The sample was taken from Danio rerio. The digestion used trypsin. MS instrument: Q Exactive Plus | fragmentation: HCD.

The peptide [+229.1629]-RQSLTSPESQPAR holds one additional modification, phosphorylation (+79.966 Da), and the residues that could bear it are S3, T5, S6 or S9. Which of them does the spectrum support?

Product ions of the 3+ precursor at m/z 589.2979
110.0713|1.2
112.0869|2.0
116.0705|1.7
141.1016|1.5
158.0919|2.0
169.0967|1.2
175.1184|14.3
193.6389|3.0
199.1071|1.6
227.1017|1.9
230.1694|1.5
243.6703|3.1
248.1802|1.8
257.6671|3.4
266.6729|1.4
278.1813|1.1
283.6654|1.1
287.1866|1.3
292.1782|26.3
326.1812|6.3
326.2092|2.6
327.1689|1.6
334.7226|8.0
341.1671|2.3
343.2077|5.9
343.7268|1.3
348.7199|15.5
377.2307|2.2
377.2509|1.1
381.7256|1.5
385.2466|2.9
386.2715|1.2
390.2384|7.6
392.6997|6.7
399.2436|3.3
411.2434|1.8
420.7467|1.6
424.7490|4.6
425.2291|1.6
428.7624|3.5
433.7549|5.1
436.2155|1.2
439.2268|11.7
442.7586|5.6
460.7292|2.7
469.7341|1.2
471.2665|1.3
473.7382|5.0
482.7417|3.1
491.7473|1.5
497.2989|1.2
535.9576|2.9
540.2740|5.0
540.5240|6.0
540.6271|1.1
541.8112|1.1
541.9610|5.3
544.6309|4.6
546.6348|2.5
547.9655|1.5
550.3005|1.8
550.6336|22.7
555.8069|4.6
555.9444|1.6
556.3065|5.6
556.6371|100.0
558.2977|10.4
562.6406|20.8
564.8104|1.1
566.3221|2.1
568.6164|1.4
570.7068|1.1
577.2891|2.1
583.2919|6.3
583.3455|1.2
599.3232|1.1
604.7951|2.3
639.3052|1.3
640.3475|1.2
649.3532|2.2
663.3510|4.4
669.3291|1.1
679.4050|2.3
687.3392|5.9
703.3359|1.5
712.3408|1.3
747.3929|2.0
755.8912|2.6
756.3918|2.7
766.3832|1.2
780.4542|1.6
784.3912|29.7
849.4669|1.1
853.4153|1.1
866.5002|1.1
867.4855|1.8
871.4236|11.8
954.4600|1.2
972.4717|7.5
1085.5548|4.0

The modification is assigned to S3: [+229.1629]-RQS[+79.9663]LTSPESQPAR. S3 fits b(3)++ at 341.1671, y(9)+ at 972.4717 and y(10)+ at 1085.5548; the alternative, T5, fails to. S3 fits y(8)+ at 871.4236, y(9)+ at 972.4717 and y(10)+ at 1085.5548; the alternative, S6, fails to. The fragment evidence, y(5)+ at 558.2977, y(7)+ at 784.3912 and y(8)+ at 871.4236, agrees with S3 but not with S9.

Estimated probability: 99%
Fragment annotation: 112.09: Imm-R-NH3, 141.10: int PA-CO, 158.09: y(1)-NH3+, 169.10: int PA, 175.12: y(1)+, 193.64: b(1)++, 199.11: int PE-CO, 227.10: int PE, 230.17: cleaved tag, 257.67: b(2)++, 292.18: b(3)-H3PO4++, 326.18: y(3)-NH3+, 341.17: b(3)++, 343.21: y(3)+, 348.72: b(4)-H3PO4++, 386.27: b(1)+, 392.70: y(7)++, 399.24: b(5)-H3PO4++, 436.22: y(8)++, 439.23: b(5)-H2O++, 442.76: b(6)-H3PO4++, 471.27: y(4)+, 482.74: b(6)-H2O++, 491.75: b(6)++, 497.30: b(2)-NH3+, 540.27: b(7)++, 555.81: b(8)-H3PO4++, 556.31: b(8)-H3PO4++ isotope, 556.64: p-H3PO4+++, 558.30: y(5)+, 583.29: p-H2O+++, 583.35: b(3)-H3PO4+, 599.32: b(9)-H3PO4++, 604.80: b(8)++, 639.31: b(9)-H2O++, 663.35: b(10)-H3PO4++, 669.33: y(6)-H2O+, 687.34: y(6)+, 703.34: b(10)-H2O++, 712.34: b(10)++, 747.39: b(12)-H3PO4++, 766.38: y(7)-H2O+, 784.39: y(7)+, 853.42: y(8)-H2O+, 871.42: y(8)+, 954.46: y(9)-H2O+, 972.47: y(9)+, 1085.55: y(10)+